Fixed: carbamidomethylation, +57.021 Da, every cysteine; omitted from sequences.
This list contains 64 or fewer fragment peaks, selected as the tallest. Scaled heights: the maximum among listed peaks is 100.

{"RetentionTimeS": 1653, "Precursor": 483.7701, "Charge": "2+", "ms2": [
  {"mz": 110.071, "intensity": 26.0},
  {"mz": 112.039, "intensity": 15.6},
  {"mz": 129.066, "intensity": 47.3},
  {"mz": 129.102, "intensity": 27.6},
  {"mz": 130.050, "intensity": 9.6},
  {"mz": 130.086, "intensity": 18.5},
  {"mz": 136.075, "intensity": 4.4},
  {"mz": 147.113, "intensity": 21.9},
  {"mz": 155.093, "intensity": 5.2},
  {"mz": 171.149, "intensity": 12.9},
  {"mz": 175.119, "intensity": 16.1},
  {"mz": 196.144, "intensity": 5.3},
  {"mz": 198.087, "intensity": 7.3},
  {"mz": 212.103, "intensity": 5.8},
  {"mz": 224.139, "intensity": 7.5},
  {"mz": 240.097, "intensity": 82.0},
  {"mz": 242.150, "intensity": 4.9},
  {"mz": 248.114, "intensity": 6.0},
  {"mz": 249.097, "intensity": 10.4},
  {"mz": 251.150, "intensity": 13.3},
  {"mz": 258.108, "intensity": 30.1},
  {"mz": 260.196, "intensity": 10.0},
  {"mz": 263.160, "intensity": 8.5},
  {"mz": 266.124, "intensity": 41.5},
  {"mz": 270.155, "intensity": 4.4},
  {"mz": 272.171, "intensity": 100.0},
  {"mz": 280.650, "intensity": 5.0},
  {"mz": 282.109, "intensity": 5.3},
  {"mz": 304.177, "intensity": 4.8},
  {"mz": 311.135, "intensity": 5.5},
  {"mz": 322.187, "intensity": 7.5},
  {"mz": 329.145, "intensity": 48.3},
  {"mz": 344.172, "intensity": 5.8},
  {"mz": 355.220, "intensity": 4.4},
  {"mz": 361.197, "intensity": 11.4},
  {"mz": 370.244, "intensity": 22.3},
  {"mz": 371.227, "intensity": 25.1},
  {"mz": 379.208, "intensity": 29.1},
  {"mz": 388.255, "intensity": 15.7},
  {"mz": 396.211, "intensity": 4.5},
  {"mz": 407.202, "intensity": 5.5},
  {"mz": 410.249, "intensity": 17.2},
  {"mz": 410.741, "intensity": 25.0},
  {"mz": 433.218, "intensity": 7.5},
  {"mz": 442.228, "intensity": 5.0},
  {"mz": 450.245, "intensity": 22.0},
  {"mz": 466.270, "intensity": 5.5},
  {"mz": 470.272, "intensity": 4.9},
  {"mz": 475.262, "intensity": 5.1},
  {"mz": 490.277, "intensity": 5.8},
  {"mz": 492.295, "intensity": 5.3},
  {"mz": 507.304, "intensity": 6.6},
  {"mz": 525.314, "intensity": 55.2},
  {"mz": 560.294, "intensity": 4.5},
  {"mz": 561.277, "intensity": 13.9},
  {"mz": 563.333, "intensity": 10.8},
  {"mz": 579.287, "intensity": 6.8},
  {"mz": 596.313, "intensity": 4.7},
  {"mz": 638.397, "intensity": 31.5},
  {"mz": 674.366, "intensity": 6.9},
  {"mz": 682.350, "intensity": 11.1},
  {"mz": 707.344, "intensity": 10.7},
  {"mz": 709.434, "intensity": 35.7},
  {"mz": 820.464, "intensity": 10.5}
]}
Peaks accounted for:
110.071  Imm-H
129.102  y1-18
130.050  b1
130.086  y1-17
147.113  y1
240.097  b2-18
242.150  int(QL)
251.150  int(IH)
258.108  b2
260.196  y2
263.160  y4^2+
266.124  int(HQ)
311.135  b3-18
322.187  int(AIH)
329.145  b3
355.220  y6^2+
370.244  y3-18
371.227  y3-17
379.208  int(IHQ)
388.255  y3
410.741  y7-17^2+
442.228  b4
450.245  int(QAIH)
475.262  prec-17^2+
492.295  int(IHQL)
507.304  y4-18
525.314  y4
561.277  b5-18
579.287  b5
638.397  y5
707.344  b6
709.434  y6
820.464  y7-17
Rank 1: [Acetyl]-SQAIHQLK 99%
Modifications: acetylation on the N-terminus | Formula: C42H71N13O13 | Calculated monoisotopic mass: 965.5294 Da | Precursor mass error: -3.9 ppm | Backbone bonds with an ion: 7 of 7 | Residues whose order the peaks leave open: none

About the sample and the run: Sample species: Homo sapiens. Proteolytic enzyme: trypsin. Dissociation method: HCD.